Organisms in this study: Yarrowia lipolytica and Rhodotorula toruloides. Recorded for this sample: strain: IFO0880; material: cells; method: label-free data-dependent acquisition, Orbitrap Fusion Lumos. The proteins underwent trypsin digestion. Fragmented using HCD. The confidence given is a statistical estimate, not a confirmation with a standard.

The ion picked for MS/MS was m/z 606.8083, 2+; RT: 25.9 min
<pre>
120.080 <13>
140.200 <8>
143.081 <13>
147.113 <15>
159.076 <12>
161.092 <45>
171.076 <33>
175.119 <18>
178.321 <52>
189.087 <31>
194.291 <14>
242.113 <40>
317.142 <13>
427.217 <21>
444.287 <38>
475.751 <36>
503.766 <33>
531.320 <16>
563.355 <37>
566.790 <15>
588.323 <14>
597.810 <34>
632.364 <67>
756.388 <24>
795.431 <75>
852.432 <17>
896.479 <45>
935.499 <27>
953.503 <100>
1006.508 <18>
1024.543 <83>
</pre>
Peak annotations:
ion	m/z
y1	147.113
internal-SA	159.076
a2	161.092
b2-H2O	171.076
b2	189.087
b3-H2O	242.113
b4	317.142
y4	444.287
y10-H2O++	503.766
y5	531.320
precursor-H2O++	597.810
y6	632.364
y7	795.431
y8	896.479
y9-H2O	935.499
y9	953.503
y10-H2O	1006.508
y10	1024.543
Best match: TSAGTYTSPTVK
Chance of being right: 0.99
PTMs: none | Calculated monoisotopic mass: 1211.6034 Da | Error: -1.1 ppm | Bonds covered: 8 of 11 | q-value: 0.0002 | Stretches of unproven order: T1-S2, P9-V11